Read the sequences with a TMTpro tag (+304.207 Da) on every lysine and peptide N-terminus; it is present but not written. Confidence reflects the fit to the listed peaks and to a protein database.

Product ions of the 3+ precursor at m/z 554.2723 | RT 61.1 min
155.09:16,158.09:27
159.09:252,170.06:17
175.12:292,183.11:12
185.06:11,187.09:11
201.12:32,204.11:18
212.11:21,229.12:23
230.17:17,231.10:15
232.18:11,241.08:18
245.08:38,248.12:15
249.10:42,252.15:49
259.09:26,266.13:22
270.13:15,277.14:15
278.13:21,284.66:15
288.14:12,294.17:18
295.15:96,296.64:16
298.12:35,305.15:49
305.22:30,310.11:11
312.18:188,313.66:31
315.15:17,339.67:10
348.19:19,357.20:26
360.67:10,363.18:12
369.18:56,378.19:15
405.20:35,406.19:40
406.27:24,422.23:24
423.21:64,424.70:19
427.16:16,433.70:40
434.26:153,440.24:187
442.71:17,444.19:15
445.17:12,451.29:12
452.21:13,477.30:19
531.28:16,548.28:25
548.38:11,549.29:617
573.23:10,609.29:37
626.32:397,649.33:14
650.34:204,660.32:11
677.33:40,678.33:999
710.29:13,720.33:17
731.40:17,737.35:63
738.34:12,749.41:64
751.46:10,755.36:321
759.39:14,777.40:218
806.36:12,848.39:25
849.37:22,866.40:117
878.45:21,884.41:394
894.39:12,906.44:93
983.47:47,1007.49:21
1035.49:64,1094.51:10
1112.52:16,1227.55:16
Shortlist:
1) EDEVEEWQHR: 0.99
Molecular formula: C65[13C]7H106N18[15N]2O25
Theoretical neutral mass: 1659.7814 Da
Matched intensity: 88%
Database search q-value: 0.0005
Source protein: Ezrin (Ezr, P26040)
Residues: 439-448
Taxon: Mus musculus
Neutral mass: 1659.795 Da
Annotated peaks: y1 175.12 | y2 312.18 | y3 440.24 | y4 626.32 | y4^2 313.66 | y5 755.36 | y5^2 378.19 | y6 884.41 | y6^2 442.71 | y7 983.47 | y8 1112.52 | y9 1227.55 | b1 434.26 | b2 549.29 | b3 678.33 | b4 777.40 | b5 906.44 | b6 1035.49 | y1-NH3 158.09 | y2-H2O 294.17 | y2-NH3 295.15 | y3-H2O 422.23 | y3-NH3 423.21 | y3-NH3^2 212.11 | y4-NH3 609.29 | y4-NH3^2 305.15 | y5-H2O 737.35 | y5-NH3 738.34 | y5-H2O^2 369.18 | y6-H2O 866.40 | y6-H2O^2 433.70 | y8-H2O 1094.51 | b2-H2O 531.28 | b3-H2O 660.32 | b4-H2O 759.39 | a1 406.27 | a3 650.34 | a4 749.41 | a5 878.45 | a6 1007.49 | int EV-CO 201.12 | int EV 229.12 | int EE-CO 231.10 | int EE-H2O 241.08 | int DE 245.08 | int EE 259.09 | int QH 266.13 | int WQ 315.15 | int EEW-H2O 427.16 | int EWQ 444.19 | int EEW 445.17 | int WQH 452.21 | int EEWQ 573.23 | Imm-W 159.09 | intact tag 305.22

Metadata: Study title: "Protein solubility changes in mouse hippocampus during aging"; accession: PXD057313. Organism(s): Mus musculus. Recorded for this sample: run type: fraction series; material: hippocampus; fraction: 9. The peptides come from proteins digested with trypsin. Instrument = Orbitrap Exploris 480; fragmentation = HCD.